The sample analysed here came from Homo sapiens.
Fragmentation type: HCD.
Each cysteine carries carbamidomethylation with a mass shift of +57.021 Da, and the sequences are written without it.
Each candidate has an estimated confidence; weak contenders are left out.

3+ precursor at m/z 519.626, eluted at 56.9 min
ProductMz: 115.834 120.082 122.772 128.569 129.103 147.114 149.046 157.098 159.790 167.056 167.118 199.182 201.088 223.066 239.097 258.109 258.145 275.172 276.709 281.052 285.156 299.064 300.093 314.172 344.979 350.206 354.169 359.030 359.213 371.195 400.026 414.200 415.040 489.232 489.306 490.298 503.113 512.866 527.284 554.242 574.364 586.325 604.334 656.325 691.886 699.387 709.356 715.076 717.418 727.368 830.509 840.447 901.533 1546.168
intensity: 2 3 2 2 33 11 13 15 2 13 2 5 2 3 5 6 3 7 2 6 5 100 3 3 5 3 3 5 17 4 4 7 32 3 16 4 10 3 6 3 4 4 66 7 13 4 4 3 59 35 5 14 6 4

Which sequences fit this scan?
{"GVQELEALIDTIQK": "99%"}

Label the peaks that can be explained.
604.334 y5, 717.418 y6, 727.368 b7, 129.103 a2, 359.213 y6²⁺, 489.306 y4, 157.098 b2, 840.447 b8, 691.886 y12-H2O²⁺, 147.114 y1, 275.172 y2, 414.200 b4, 656.325 b6, 527.284 b5, 258.109 int QE, 901.533 y8, 830.509 y7, 285.156 b3, 371.195 int QEL, 709.356 b7-H2O, 586.325 y5-H2O, 258.145 y2-NH3, 314.172 int LEA, 350.206 y6-H2O²⁺, 201.088 int EA

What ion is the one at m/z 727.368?
At m/z 727.368: b7, corresponding to the first 7 residues (GVQELEA), charge 1+.